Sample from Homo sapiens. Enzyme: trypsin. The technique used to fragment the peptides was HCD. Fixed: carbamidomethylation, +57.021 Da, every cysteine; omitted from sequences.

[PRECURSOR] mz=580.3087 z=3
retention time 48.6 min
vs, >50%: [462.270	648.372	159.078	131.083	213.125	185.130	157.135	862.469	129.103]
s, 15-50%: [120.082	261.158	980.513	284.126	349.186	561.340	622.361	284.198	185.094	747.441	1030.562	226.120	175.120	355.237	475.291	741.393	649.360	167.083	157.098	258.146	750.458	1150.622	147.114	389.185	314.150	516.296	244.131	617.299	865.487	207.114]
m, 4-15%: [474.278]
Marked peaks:
147.114: y1 +K
261.158: y2 +N
131.083: y2 2+
475.291: y4 +TL
622.361: y5 +F
750.458: y6 +K
865.487: y7 +D
980.513: y8 +N[Deamidated]
1150.622: y10 +GI
741.393: y13 2+ +PSF
159.078: b2 +SA
258.146: b3 +V
129.103: y1-H2O
244.131: y2-NH3
389.185: int PSFG
617.299: int PSFGIN[Deamidated]
120.082: imm(F)
ID: SAVPSFGIN[Deamidated]DKFTLNK 0.99
Matched intensity: 39%
Taxon: Homo sapiens
Neutral mass: 1737.904 Da
Order not fixed by the main ion series: S1-A2, P4-F6, G7-I8, T13-L14